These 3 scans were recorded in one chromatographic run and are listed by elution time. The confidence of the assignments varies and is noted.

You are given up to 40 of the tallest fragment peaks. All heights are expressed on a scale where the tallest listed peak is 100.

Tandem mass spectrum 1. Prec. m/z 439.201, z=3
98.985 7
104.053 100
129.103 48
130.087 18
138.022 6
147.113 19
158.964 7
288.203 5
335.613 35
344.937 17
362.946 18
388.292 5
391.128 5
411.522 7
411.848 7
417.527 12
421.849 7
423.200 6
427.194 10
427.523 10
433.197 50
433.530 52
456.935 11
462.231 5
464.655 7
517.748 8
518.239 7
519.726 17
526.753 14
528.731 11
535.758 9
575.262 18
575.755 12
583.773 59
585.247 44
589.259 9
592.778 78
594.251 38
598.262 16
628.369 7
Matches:
  MNEEKEELKK + a calcium ion in place of two protons (+37.947 Da) (site open)	long shot
Peaks accounted for:
m/z 104.053: imm(M)
m/z 592.778: y9^2
m/z 583.773: y9-18^2
m/z 433.530: parent-17^3
m/z 433.197: parent-18^3
m/z 129.103: y1-18
m/z 585.247: b9^2
m/z 147.113: y1
m/z 130.087: y1-17
m/z 526.753: y8-18^2
m/z 535.758: y8^2
m/z 464.655: b7^2
m/z 388.292: y3
m/z 462.231: y7-18^2
m/z 391.128: b6-18^2

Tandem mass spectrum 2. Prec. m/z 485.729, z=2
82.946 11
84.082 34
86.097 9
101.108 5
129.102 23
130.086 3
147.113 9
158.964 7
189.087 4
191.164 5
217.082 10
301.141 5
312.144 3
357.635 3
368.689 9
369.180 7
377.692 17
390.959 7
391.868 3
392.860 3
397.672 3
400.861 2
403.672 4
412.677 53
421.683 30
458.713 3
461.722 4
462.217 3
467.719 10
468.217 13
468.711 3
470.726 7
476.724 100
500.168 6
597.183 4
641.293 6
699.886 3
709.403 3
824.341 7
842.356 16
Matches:
  SEIDNVKK, carrying a calcium ion in place of two protons (+37.947 Da) at an undetermined site	very likely
Source protein: Keratin, type II cytoskeletal 1 (KRT1, P04264)
Peaks accounted for:
m/z 476.724: parent-18^2
m/z 412.677: b7^2
m/z 84.082: imm(K-17)
m/z 129.102: y1-18
m/z 377.692: y6^2
m/z 217.082: b2
m/z 86.097: imm(L/I)
m/z 147.113: y1
m/z 368.689: y6-18^2
m/z 824.341: b7
m/z 369.180: y6-17^2
m/z 641.293: y5
m/z 101.108: imm(K)
m/z 189.087: a2
m/z 403.672: b7-18^2
m/z 597.183: b5
m/z 312.144: y5-18^2
m/z 130.086: y1-17

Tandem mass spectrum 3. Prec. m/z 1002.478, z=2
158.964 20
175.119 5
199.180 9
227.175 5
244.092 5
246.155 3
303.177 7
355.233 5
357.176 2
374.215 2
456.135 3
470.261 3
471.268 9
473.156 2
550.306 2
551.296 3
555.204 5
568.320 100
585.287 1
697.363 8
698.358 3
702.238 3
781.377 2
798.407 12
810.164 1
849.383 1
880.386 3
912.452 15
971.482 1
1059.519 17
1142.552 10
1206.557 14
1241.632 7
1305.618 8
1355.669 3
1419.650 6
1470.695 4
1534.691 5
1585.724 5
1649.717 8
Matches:
  LLQDN[+0.9840]NVM[+15.9949]FNTEPPAGAR	near certain
Molecular formula: C85H134N24O30S
Cleavages seen: 16 of 17
Source protein: E3 ubiquitin-protein ligase RNF31 (RNF31, Q96EP0)
Peaks accounted for:
m/z 568.320: y6
m/z 1059.519: y10
m/z 912.452: y9
m/z 1206.557: b10
m/z 798.407: b7
m/z 1142.552: y11-64
m/z 199.180: a2
m/z 471.268: y5
m/z 1305.618: y12
m/z 697.363: y7
m/z 1649.717: y15
m/z 303.177: y3
m/z 1241.632: y12-64
m/z 227.175: b2
m/z 1534.691: y14
m/z 1585.724: y15-64
m/z 244.092: QD internal
m/z 355.233: b3
m/z 175.119: y1
m/z 1470.695: y14-64
m/z 880.386: y16-18^2
m/z 1355.669: y13-64
m/z 551.296: y6-17
m/z 470.261: b4
m/z 246.155: y2
m/z 374.215: y4
m/z 357.176: LQD internal
m/z 781.377: b7-17
m/z 585.287: b5

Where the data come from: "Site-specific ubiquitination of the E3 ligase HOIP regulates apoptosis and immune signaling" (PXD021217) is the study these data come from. Sample: Homo sapiens. Conditions of this sample: strain: HEK293T; material: cells; extract: GST-linear TUBE pulldown, in-gel tryptic digest. The protease used was trypsin. MS/MS on Q Exactive, fragmentation by HCD.